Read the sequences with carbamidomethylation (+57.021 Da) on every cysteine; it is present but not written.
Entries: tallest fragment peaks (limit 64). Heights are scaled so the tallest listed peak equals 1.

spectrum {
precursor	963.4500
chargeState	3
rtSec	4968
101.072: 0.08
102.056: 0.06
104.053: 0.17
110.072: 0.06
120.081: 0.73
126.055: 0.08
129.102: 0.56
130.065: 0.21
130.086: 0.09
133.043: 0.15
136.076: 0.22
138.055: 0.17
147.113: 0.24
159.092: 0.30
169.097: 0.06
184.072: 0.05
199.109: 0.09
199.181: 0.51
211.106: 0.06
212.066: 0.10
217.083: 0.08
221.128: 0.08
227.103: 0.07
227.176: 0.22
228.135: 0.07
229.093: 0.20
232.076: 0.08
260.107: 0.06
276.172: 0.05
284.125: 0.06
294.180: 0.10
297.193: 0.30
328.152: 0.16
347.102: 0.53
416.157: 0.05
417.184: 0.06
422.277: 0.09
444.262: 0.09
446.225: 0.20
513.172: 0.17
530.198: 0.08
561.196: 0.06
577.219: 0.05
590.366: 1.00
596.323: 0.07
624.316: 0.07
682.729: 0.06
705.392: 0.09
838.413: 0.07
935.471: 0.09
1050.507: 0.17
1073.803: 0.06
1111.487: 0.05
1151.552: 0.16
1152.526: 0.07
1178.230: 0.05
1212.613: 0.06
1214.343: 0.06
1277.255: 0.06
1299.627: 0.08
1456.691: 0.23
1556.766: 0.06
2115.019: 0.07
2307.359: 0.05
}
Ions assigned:
| m/z | ion |
|---|---|
| 147.113 | y1 +K |
| 294.180 | y2 +F |
| 422.277 | y3 +K |
| 590.366 | y5 +PA |
| 705.392 | y6 +D |
| 935.471 | y8 +TE |
| 1050.507 | y9 +D |
| 1151.552 | y10 +T |
| 1456.691 | y13 +GTF |
| 227.176 | b2 +LL |
| 129.102 | y1-H2O |
| 130.086 | y1-NH3 |
| 276.172 | y2-H2O |
| 624.316 | b5-NH3 |
| 838.413 | b7-NH3 |
| 199.181 | a2 |
| 169.097 | PA internal |
| 217.083 | TD internal |
| 228.135 | LN internal |
| 229.093 | NN internal |
| 232.076 | CA internal |
| 260.107 | VC internal |
| 284.125 | DPA internal |
| 297.193 | PAK internal |
| 347.102 | CAD internal |
| 416.157 | NWD internal |
| 444.262 | PAKF internal |
| 530.198 | NNWD internal |
| 102.056 | E immonium |
| 104.053 | M immonium |
| 120.081 | F immonium |
| 133.043 | C(cam) immonium |
| 159.092 | W immonium |
Assignment: LLNNWDVCADMVGTFTDTEDPAKFK at M+1
Reliability: probable
Calculated monoisotopic mass: 2886.3204 Da
Explained intensity: 71%
Taxon: Homo sapiens
Precursor neutral mass: 2887.328 Da (M+1 peak)
Order taken from the database: N3-V12, G13-F15, T18-E19, P21-A22

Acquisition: organism=Homo sapiens. The sample: material: PBMC supernatant (secretome). Enzyme: trypsin. Fragment ions were generated by HCD.